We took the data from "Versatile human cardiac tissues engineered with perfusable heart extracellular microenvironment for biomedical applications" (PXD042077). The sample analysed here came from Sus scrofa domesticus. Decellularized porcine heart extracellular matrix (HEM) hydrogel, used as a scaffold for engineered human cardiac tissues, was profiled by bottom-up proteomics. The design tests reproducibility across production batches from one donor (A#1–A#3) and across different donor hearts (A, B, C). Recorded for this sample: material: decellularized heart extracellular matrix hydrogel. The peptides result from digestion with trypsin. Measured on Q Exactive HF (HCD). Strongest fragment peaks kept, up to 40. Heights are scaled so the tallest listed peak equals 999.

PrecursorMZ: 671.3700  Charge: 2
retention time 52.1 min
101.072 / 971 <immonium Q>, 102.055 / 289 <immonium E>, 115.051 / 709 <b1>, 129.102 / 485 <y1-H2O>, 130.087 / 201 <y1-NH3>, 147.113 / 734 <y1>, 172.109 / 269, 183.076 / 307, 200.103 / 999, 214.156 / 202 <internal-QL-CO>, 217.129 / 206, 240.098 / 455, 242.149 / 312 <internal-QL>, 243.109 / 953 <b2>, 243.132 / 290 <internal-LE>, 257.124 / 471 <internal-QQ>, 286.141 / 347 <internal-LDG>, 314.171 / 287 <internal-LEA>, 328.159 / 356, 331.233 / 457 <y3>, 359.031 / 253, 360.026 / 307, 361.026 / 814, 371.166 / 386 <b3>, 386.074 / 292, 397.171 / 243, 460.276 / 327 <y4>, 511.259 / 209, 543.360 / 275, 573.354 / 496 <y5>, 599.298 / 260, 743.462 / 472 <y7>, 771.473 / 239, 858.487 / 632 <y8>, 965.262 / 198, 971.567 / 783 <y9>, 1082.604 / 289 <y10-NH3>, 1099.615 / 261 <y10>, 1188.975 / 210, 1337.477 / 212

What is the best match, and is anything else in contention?
  (carb)-AQQLDGLLEALK (0.90)

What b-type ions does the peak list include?
b1, b2 and b3.

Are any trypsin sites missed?
Missed cleavages: none.

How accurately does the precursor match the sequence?
Error -3.4 ppm vs. calculated m/z 671.3723.

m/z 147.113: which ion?
m/z 147.113 represents y1, namely the last residue (K), charge 1+.